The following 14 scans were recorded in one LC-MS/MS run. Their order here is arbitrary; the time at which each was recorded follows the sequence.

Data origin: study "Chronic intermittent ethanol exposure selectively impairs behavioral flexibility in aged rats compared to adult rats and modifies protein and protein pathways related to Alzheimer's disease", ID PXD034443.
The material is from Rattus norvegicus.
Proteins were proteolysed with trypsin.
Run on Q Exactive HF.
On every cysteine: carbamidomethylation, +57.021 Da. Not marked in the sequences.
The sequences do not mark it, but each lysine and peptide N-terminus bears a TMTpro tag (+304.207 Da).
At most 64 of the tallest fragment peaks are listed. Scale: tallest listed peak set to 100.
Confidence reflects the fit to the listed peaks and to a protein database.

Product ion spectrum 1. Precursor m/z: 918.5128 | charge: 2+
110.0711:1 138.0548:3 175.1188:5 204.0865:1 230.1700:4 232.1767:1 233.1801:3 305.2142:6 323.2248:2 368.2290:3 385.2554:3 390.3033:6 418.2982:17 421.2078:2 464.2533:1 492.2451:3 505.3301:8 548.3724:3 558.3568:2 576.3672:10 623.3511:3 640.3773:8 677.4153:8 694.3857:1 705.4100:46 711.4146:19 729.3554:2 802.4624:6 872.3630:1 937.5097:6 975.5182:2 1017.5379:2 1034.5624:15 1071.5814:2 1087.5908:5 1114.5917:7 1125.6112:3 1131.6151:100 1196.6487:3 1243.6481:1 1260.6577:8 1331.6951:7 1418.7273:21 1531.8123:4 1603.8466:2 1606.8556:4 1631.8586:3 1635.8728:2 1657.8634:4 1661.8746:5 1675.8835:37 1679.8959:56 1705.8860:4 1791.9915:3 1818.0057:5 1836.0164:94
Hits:
* LSAEPPPEAPGTPLR - 99%
Peaks accounted for: 1131.62 y11, 1836.02 prec, 705.41 b4, 1418.73 y14, 711.41 y7, 418.30 b1, 1034.56 y10, 576.37 b3, 505.33 b2, 677.42 a4, 640.38 y6, 1260.66 y12, 1114.59 y11-NH3, 1331.70 y13, 390.30 a1, 937.51 y9, 305.21 whole tag, 802.46 b5, 175.12 y1, 492.25 internal PPPEA, 368.23 y3-NH3, 623.35 y6-NH3, 1196.65 b9, 1125.61 b8, 385.26 y3, 548.37 a3, 558.36 b3-H2O, 1017.54 y10-NH3, 421.21 internal EPPP, 694.39 y7-NH3
Eluted at 59.1 min

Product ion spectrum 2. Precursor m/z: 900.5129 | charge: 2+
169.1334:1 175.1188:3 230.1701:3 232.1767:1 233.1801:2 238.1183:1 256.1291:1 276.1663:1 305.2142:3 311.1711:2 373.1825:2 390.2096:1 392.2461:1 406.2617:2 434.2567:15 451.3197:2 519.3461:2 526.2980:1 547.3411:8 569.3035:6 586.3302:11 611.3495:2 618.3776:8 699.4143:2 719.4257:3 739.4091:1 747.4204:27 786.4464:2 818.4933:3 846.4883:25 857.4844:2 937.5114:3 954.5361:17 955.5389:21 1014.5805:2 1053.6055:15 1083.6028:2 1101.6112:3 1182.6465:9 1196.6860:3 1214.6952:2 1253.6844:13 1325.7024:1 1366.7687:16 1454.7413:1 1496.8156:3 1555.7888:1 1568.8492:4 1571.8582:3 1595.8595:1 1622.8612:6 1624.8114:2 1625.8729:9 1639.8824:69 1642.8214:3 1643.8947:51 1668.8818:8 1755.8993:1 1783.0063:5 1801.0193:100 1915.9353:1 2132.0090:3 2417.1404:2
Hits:
* ELAEVPASIPVNTR - 99%
Peaks accounted for: 747.42 b4, 846.49 b5, 954.54 y9, 1366.77 y13, 1053.61 y10, 434.26 b1, 1253.68 y12, 586.33 y5, 1182.65 y11, 547.34 b2, 618.38 b3, 569.30 y5-NH3, 1101.61 b8, 818.49 a5, 175.12 y1, 719.43 a4, 1196.69 b9-H2O, 937.51 y9-NH3, 305.21 whole tag, 1214.70 b9, 699.41 y6, 373.18 y3-NH3, 406.26 a1, 786.45 y7, 1083.60 b8-H2O, 1014.58 b7, 857.48 y8, 311.17 internal PVN, 519.35 a2, 238.12 internal PAS-H2O, 256.13 internal PAS, 276.17 y2, 390.21 y3
Eluted at 69.1 min

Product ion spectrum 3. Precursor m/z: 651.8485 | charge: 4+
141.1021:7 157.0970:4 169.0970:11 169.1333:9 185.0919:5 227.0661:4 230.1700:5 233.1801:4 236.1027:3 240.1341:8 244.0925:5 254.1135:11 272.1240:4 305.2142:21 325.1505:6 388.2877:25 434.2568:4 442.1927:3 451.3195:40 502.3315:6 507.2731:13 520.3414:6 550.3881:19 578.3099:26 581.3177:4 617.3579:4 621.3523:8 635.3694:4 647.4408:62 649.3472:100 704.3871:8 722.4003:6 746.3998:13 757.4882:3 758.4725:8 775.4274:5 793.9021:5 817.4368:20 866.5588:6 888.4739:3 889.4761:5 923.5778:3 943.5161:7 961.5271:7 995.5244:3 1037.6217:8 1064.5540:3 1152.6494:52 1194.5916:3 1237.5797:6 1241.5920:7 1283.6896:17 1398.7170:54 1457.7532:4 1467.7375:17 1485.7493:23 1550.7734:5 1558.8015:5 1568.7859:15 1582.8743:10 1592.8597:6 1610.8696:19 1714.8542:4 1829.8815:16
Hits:
* EKGNDMDSTQDQPVK - 99%
Peaks accounted for: 647.44 y3, 1398.72 b7, 1152.65 b5, 451.32 y1, 1485.75 b8, 305.21 whole tag, 550.39 y2, 1467.74 b8-H2O, 1283.69 b6, 1829.88 b11, 1568.79 b9-H2O, 758.47 y4-NH3, 1037.62 b4, 866.56 b2, 793.90 b9 2+, 244.09 internal QD, 1457.75 a8, 1714.85 b10, 434.26 b1, 757.49 y4-H2O, 923.58 b3
Eluted at 37.0 min

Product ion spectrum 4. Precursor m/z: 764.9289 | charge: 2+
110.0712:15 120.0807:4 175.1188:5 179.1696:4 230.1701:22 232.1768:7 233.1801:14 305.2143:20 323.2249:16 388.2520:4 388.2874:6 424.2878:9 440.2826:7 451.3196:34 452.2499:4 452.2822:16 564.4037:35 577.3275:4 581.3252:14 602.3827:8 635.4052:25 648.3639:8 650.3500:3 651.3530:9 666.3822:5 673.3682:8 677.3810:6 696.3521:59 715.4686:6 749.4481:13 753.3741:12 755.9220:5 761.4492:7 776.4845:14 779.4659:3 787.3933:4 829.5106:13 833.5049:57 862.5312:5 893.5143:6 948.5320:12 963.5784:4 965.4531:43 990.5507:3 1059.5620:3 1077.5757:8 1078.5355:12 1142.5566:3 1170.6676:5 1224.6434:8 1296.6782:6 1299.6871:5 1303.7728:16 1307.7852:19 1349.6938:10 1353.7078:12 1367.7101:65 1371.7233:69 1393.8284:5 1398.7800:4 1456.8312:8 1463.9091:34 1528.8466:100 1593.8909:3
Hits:
* FEDGPDLK - 99%
Peaks accounted for: 1528.85 prec, 696.35 b3, 833.50 y5, 965.45 b6, 564.40 y2, 451.32 y1, 305.21 whole tag, 452.28 b1, 581.33 b2, 776.48 y4, 948.53 y6, 1078.54 b7, 753.37 b4, 424.29 a1, 1077.58 y7, 755.92 prec-H2O 2+, 120.08 immonium F, 1059.56 y7-H2O
Eluted at 59.4 min

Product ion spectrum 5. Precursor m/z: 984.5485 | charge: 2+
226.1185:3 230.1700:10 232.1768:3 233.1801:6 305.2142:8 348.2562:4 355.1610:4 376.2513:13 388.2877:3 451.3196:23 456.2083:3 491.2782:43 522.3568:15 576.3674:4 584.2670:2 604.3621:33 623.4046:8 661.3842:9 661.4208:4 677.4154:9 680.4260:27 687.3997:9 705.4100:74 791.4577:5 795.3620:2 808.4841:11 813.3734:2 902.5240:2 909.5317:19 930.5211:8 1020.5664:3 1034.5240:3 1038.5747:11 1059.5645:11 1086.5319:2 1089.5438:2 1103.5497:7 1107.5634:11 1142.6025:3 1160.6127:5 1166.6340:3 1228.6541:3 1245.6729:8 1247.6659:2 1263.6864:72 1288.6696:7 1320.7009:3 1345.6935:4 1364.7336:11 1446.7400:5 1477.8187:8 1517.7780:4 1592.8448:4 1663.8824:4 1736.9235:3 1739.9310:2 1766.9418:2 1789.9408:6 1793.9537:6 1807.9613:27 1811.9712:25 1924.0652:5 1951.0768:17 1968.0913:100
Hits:
* ADLTPQETQGTAK - 99%
Peaks accounted for: 1968.09 prec, 705.41 b4, 1263.69 y9, 491.28 b2, 604.36 b3, 680.43 y4, 451.32 y1, 909.53 y6, 522.36 y2, 376.25 b1, 1059.56 b7, 1038.57 y7, 808.48 y5, 1364.73 y10, 677.42 a4, 687.40 b4-H2O, 305.21 whole tag, 623.40 y3, 930.52 b6, 1477.82 y11, 1245.67 y9-H2O, 1288.67 b9, 1160.61 b8, 791.46 y5-NH3, 1446.74 b11, 348.26 a1, 355.16 internal PQE, 1592.84 y12, 576.37 a3, 1517.78 b12, 1345.69 b10, 1166.63 y8, 226.12 internal PQ, 1020.57 y7-H2O, 456.21 internal TPQE, 1142.60 b8-H2O, 584.27 internal PQETQ, 902.52 a6
Eluted at 44.1 min

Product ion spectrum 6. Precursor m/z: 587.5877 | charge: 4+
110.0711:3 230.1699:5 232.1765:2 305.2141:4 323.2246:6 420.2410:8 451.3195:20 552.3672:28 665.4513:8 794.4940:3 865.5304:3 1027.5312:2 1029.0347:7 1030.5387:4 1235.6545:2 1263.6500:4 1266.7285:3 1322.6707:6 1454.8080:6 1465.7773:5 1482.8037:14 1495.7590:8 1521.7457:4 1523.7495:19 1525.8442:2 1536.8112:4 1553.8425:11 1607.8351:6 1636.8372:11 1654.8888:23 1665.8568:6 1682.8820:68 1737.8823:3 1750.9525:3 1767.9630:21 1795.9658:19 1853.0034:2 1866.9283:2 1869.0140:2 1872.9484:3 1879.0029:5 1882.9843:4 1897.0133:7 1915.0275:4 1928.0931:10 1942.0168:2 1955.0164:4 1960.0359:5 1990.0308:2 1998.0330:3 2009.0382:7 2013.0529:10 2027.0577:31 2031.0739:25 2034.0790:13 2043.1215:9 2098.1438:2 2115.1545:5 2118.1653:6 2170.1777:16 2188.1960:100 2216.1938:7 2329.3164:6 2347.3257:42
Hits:
* DKREESEAELTK - 99%
Peaks accounted for: 1682.88 b9, 2347.33 prec, 552.37 y2, 1654.89 a9, 1767.96 a10, 451.32 y1, 1795.97 b10, 1482.80 b7, 1553.84 b8, 1928.09 y11, 665.45 y3, 420.24 b1, 1897.01 b11, 1322.67 y9-NH3, 1665.86 b9-NH3, 1454.81 a7, 1465.78 b7-NH3, 1879.00 b11-H2O, 305.21 whole tag, 1536.81 b8-NH3, 1266.73 b5, 865.53 y5, 794.49 y4, 1525.84 a8, 1869.01 a11
Eluted at 33.7 min

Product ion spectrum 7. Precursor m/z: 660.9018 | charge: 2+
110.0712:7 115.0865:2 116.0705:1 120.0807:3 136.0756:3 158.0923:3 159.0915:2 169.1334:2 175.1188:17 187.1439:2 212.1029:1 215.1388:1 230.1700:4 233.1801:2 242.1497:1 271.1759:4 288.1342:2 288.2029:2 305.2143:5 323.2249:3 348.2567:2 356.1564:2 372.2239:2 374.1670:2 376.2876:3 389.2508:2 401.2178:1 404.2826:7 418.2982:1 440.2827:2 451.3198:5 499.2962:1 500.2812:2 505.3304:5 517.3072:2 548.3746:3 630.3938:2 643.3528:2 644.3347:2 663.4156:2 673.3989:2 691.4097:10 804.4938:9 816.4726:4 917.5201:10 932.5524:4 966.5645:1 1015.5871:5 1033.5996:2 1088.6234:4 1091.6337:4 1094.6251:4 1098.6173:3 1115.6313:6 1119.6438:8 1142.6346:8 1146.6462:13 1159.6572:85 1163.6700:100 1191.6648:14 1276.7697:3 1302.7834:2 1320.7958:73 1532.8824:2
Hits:
* VTWLQTIR - 99%
Peaks accounted for: 1320.80 prec, 175.12 y1, 691.41 b3, 917.52 y7, 804.49 b4, 404.28 b1, 505.33 b2, 1015.59 b6-H2O, 305.21 whole tag, 932.55 b5, 271.18 y2-NH3, 816.47 y6, 376.29 a1, 158.09 y1-NH3, 517.31 y4, 159.09 immonium W, 288.20 y2, 630.39 y5, 1033.60 b6, 500.28 y4-NH3, 389.25 y3, 663.42 a3, 673.40 b3-H2O, 372.22 y3-NH3, 499.30 y4-H2O, 401.22 internal TWL
Eluted at 74.0 min

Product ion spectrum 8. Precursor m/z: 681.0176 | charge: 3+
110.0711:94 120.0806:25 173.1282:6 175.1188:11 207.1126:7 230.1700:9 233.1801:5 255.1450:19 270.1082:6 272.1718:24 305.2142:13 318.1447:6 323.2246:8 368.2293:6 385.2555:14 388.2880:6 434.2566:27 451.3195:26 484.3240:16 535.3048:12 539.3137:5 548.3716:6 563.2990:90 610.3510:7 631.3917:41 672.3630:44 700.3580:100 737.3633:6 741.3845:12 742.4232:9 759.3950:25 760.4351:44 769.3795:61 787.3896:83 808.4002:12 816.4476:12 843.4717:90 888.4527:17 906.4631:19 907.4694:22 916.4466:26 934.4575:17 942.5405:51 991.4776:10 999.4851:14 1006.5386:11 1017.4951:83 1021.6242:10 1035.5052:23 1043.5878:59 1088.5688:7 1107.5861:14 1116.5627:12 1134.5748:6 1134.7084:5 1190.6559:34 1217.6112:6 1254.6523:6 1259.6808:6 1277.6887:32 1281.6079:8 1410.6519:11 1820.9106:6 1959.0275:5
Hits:
* EEHSFTVM[+15.9949]EFVLPR - 99%
Peaks accounted for: 700.36 b3, 110.07 immonium H, 843.47 y7-CH4SO, 563.30 b2, 1017.50 b6-H2O, 787.39 b4, 769.38 b4-H2O, 1043.59 y9-CH4SO, 942.54 y8-CH4SO, 760.44 y6, 672.36 a3, 631.39 y5, 1190.66 y10-CH4SO, 1277.69 y11-CH4SO, 434.26 b1, 916.45 b5-H2O, 759.40 a4, 120.08 immonium F, 272.17 y2, 1035.51 b6, 907.47 y7, 255.15 y2-NH3, 906.46 a5, 934.46 b5, 484.32 y4, 385.26 y3, 1107.59 y9, 305.21 whole tag, 535.30 a2, 1116.56 b7-H2O, 175.12 y1, 1006.54 y8, 1410.65 b9, 742.42 y6-H2O, 1281.61 b8, 1134.57 b7, 1254.65 y10, 1217.61 b8-CH4SO, 368.23 y3-NH3
Eluted at 67.5 min

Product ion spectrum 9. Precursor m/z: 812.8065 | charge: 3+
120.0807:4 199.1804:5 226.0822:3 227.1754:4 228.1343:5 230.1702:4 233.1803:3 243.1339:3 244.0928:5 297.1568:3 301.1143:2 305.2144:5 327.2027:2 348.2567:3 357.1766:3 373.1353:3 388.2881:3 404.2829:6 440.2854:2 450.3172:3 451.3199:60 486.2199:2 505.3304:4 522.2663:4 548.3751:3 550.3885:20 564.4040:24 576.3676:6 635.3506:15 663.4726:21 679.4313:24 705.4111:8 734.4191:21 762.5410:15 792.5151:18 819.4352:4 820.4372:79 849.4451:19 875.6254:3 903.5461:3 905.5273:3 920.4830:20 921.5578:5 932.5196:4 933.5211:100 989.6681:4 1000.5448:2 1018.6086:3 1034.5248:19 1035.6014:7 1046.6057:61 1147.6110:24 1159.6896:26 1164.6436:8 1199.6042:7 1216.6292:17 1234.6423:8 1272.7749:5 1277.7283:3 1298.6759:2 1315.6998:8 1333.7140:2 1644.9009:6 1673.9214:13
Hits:
* VTAEDLILIENELDIK - 99%
Peaks accounted for: 933.52 b6, 820.44 b5, 1046.61 b7, 451.32 y1, 1159.69 b8, 679.43 y3, 1147.61 y7-NH3, 564.40 y2, 792.52 y4, 705.41 b4, 1164.64 y7, 1035.60 y6, 576.37 b3, 1644.90 b12, 404.28 b1, 244.09 internal EN, 305.21 whole tag, 921.56 y5, 199.18 internal LI-CO, 1272.77 b9, 505.33 b2, 227.18 internal LI, 1277.73 y8, 226.08 internal EN-H2O, 548.38 a3, 373.14 internal ENE, 905.53 a6, 357.18 internal IEN, 243.13 internal IE, 903.55 y5-H2O, 1018.61 a7, 486.22 internal IENE
Probable second peptide in the scan: GCIVDANLSVLNLVIVK, 3+, precursor 812.49. Ions: 522.27 b2, 550.39 y2, 635.35 b3, 663.47 y3, 734.42 b4, 762.54 y4, 849.45 b5, 875.63 y5, 920.48 b6, 989.67 y6, 1034.52 b7, 1234.64 b9, 1333.71 b10, 1673.92 b13
Eluted at 102.7 min

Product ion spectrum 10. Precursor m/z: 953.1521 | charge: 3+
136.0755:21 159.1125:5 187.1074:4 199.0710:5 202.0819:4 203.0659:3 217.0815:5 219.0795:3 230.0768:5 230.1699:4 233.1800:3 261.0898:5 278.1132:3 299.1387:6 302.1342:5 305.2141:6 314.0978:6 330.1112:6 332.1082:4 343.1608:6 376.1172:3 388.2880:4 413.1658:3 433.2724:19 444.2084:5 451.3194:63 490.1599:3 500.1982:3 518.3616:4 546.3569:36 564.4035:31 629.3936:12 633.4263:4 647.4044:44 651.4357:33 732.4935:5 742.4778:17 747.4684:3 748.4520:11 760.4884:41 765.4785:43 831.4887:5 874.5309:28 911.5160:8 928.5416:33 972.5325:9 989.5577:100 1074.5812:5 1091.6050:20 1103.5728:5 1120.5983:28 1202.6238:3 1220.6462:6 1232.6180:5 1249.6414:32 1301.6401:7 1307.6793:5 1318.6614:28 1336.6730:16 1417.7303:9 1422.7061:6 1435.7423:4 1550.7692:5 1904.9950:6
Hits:
* QITLNDMESVDSEYYNSLK - 99%
Peaks accounted for: 989.56 b6, 451.32 y1, 647.40 b3, 765.48 y4, 760.49 b4, 546.36 b2, 928.54 y5, 651.44 y3, 1249.64 b8, 564.40 y2, 874.53 b5, 1120.60 b7, 1318.66 b9-H2O, 136.08 immonium Y, 1091.61 y6, 433.27 b1, 742.48 b4-H2O, 1336.67 b9, 629.39 b3-H2O, 748.45 y4-NH3, 972.53 b6-NH3, 1417.73 b10-H2O, 911.52 y5-NH3, 343.16 internal LND, 314.10 internal DSE-H2O, 1422.71 y9, 1220.65 y7, 305.21 whole tag, 1307.68 y8, 1550.77 b11, 1232.62 b8-NH3, 199.07 internal ES-H2O, 444.21 internal TLND, 732.49 a4, 1103.57 b7-NH3, 230.08 internal ND, 217.08 internal ES, 159.11 internal SV-CO, 302.13 internal SVD, 1074.58 y6-NH3, 261.09 internal ME, 187.11 internal SV, 1435.74 b10, 633.43 y3-H2O, 332.11 internal DSE, 202.08 internal NS, 518.36 a2, 376.12 internal DME, 203.07 internal DS, 747.47 y4-H2O, 490.16 internal NDME, 278.11 internal YN
Eluted at 85.9 min

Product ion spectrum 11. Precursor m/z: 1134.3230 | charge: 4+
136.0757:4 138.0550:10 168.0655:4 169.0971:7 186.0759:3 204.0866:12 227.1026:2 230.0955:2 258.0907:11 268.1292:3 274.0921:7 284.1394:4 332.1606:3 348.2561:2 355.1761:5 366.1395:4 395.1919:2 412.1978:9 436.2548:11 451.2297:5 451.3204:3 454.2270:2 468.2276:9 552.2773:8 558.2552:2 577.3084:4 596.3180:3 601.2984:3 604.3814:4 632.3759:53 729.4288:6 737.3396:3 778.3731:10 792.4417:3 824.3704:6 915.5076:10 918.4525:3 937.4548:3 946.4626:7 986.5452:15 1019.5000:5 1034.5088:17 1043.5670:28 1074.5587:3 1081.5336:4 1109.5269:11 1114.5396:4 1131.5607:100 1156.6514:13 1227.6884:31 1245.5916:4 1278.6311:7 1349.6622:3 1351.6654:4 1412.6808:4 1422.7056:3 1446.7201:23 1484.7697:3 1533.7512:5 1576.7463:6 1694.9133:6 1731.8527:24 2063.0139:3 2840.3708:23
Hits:
* MPVPWAGLAPCPLPPQQTPEPAYPTSPAFPPLSCPFASR - 99%
Peaks accounted for: 1131.56 y10, 632.38 b3, 1227.69 b9, 1043.57 b7, 1731.85 y16, 2840.37 y26, 1446.72 y13, 1034.51 y9, 986.55 b6, 1156.65 b8, 436.25 b1, 258.09 internal PC, 915.51 b5, 412.20 internal PWAG, 468.23 internal PCPL, 552.28 internal PPQQT, 1278.63 y11, 169.10 internal AP, 729.43 b4, 824.37 y7, 1694.91 b13, 451.23 internal PPQQ, 355.18 internal PWA, 1533.75 y14, 577.31 y5, 604.38 a3, 284.14 internal PW, 1114.54 y10-NH3, 136.08 immonium Y, 596.32 internal PWAGLA, 937.45 y8, 1349.66 y12, 601.30 internal PTSPAF, 737.34 y6, 1484.77 b11, 2063.01 y19, 332.16 internal PAY, 230.10 internal PC-CO, 454.23 internal PTSPA, 558.26 internal PEPAY, 395.19 internal PEPA, 227.10 internal PE
Eluted at 104.4 min

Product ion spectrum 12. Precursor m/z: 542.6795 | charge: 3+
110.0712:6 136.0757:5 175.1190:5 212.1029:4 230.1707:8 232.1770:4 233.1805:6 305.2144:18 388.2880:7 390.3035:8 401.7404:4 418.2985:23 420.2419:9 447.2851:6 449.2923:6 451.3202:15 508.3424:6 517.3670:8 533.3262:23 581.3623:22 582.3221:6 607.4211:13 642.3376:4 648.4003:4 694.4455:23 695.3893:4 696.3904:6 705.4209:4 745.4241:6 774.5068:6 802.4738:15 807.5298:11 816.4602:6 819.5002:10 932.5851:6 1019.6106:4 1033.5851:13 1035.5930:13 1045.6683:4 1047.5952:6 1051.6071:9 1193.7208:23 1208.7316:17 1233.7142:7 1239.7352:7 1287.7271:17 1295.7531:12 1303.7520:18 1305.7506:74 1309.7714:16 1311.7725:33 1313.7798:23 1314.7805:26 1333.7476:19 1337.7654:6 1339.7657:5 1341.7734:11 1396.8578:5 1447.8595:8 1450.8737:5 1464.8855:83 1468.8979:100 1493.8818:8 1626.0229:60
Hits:
* IYLLPDRK - 99%
Peaks accounted for: 1626.02 prec, 694.45 b3, 418.30 b1, 581.36 b2, 305.21 whole tag, 1208.73 y7, 802.47 y4-NH3, 451.32 y1, 607.42 y2, 807.53 b4, 819.50 y4, 390.30 a1, 932.59 y5, 136.08 immonium Y, 401.74 y4-NH3 2+, 1045.67 y6, 705.42 y3-NH3, 1019.61 b6
Eluted at 60.5 min

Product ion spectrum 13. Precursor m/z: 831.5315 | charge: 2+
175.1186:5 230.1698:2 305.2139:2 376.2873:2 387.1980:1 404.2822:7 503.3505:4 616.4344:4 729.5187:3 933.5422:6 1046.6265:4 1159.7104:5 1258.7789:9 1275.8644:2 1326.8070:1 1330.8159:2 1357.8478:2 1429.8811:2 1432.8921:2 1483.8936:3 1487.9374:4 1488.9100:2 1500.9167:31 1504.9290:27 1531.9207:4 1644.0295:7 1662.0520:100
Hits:
* VVLIGGKPDR - 99%
Peaks accounted for: 1662.05 prec, 1258.78 y9, 404.28 b1, 933.54 y6, 1159.71 y8, 175.12 y1, 1487.94 b9, 503.35 b2, 1046.63 y7, 616.43 b3, 729.52 b4, 376.29 a1, 305.21 whole tag, 1275.86 b7, 387.20 y3
Eluted at 52.5 min

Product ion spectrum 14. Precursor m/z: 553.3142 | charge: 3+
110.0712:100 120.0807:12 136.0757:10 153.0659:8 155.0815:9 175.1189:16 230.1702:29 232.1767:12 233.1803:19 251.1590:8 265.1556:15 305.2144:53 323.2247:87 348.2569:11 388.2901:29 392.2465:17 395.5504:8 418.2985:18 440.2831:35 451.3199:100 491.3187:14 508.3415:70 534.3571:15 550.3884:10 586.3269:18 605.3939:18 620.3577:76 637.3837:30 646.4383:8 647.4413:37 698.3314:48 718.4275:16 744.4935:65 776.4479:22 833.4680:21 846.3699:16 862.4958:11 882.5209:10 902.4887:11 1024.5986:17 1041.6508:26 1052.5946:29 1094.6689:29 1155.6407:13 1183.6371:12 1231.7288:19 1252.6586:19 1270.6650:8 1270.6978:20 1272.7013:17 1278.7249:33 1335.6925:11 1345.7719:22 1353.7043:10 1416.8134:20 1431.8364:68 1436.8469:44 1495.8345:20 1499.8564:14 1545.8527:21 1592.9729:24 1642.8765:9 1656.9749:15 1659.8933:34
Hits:
* SVEVGGSTEGK - 99%
Peaks accounted for: 451.32 y1, 620.36 b3, 508.34 y2, 305.21 whole tag, 637.38 y3, 776.45 b5, 833.47 b6, 392.25 b1, 491.32 b2, 902.49 b7-H2O
Eluted at 39.1 min